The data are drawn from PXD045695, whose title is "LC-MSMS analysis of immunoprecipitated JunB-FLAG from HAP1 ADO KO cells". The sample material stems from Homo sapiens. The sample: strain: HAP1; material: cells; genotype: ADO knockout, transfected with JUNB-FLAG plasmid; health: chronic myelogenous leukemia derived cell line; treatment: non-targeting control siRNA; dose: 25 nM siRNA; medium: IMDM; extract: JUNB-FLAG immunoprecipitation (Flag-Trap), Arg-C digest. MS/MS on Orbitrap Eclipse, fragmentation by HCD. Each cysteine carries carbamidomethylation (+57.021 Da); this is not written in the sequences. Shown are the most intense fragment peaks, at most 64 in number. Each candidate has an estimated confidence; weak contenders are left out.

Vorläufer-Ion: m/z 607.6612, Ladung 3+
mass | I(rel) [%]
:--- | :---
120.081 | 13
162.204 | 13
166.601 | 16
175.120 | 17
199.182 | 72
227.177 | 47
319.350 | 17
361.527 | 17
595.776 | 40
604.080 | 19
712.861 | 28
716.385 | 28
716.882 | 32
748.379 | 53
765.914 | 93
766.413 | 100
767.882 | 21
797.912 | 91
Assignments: y14-CH4SO^2 iso1 (766.41) | y14-CH4SO^2 (765.91) | y14^2 (797.91) | a2 (199.18) | y13^2 (748.38) | b2 (227.18) | y12^2 (712.86) | y1 (175.12) | immonium F (120.08)
Proposed sequence: ILVATNLFGRGM[Oxidation]DIER
Confidence: good
PTMs: oxidation on M12
Elemental formula: C79H133N23O24S
Monoisotopic mass: 1819.9615 Da
Precursor error: +0.2 ppm
Intensity explained: 72%
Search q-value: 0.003
Observed mass: 1819.962 Da
Order taken from the database: T5-E15